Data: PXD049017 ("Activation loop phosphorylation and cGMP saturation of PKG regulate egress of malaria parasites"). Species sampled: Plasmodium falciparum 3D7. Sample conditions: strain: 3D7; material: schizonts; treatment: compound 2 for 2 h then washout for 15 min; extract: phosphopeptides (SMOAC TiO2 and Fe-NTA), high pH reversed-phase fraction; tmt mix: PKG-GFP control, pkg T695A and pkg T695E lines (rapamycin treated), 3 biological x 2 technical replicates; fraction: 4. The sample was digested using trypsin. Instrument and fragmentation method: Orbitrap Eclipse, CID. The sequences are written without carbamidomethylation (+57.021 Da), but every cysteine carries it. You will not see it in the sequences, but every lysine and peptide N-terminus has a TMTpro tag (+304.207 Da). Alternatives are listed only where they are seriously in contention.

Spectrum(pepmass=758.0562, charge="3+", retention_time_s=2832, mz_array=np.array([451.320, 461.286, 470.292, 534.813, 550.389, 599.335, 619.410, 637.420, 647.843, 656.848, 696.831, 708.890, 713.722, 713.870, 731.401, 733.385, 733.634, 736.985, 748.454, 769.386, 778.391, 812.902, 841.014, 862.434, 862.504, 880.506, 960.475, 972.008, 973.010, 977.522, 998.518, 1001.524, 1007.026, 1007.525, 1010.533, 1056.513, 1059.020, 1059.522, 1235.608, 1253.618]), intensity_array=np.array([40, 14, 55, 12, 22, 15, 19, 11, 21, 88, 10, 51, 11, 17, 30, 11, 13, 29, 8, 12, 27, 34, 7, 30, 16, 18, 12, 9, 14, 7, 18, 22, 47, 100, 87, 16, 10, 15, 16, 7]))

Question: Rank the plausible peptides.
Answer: KSDEEDNES[Phospho]VK 0.99

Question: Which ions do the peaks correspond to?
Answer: y1+ 451.320; y2+ 550.389; y5+ 960.475; b3++ 470.292; b4++ 534.813; b5++ 599.335; b6++ 656.848; b7++ 713.870; b8++ 778.391; y3-H3PO4+ 619.410; y4-H3PO4+ 748.454; y5-H3PO4+ 862.504; y6-H3PO4+ 977.522; y8-H3PO4+ 1235.608; b3-H2O++ 461.286; b6-H2O++ 647.843; b8-H2O++ 769.386; b9-H3PO4++ 812.902; b10-H3PO4++ 862.434

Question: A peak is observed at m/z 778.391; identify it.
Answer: m/z 778.391 is due to b8++, that is, the first 8 residues (KSDEEDNE), charge 2+.

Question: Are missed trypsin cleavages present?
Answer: The chain stayed uncut after K1, which makes 1.

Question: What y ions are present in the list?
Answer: y1, y2 and y5.